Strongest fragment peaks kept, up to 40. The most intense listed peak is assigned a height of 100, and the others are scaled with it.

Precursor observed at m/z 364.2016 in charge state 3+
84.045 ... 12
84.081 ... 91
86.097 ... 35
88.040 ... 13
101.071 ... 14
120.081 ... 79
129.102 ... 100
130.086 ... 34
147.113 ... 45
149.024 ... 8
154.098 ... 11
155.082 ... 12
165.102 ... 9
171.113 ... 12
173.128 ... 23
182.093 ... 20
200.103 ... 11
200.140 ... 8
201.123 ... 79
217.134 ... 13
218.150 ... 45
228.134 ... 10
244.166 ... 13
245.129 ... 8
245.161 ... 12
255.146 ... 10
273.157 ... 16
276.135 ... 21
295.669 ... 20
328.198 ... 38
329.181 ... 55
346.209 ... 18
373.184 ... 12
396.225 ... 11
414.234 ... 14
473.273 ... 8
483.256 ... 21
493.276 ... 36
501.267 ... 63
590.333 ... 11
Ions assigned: 147.113 [y(1) +K]; 218.150 [y(2) +A]; 346.209 [y(3) +Q]; 493.276 [y(4) +F]; 590.333 [y(5) +P]; 295.669 [y(5)^2]; 414.234 [b(4)]; 501.267 [b(5) +S]; 129.102 [y(1)-18]; 130.086 [y(1)-17]; 200.140 [y(2)-18]; 328.198 [y(3)-18]; 329.181 [y(3)-17]; 396.225 [b(4)-18]; 483.256 [b(5)-18]; 88.040 [a(1)]; 201.123 [a(2)]; 473.273 [a(5)]; 200.103 [int. QA]; 217.134 [int. PF-28]; 245.129 [int. PF]; 255.146 [int. KGS-18]; 273.157 [int. KGS]; 276.135 [int. FQ]; 84.045 [imm Q-17]; 84.081 [imm K-17]; 86.097 [imm L/I]; 101.071 [imm Q]; 120.081 [imm F]
Possible identities:
* DIKGSPFQAK (99%)
Mods: none; Chemical formula: C49H79N13O15; Calculated monoisotopic mass: 1089.5819 Da; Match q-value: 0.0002; Organism: Dreissena polymorpha; Neutral mass: 1089.583 Da; Residues the ladder does not order: D1-G4

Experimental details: Sample species: Dreissena polymorpha. Digestion: trypsin. For these measurements the instrument was Q Exactive HF.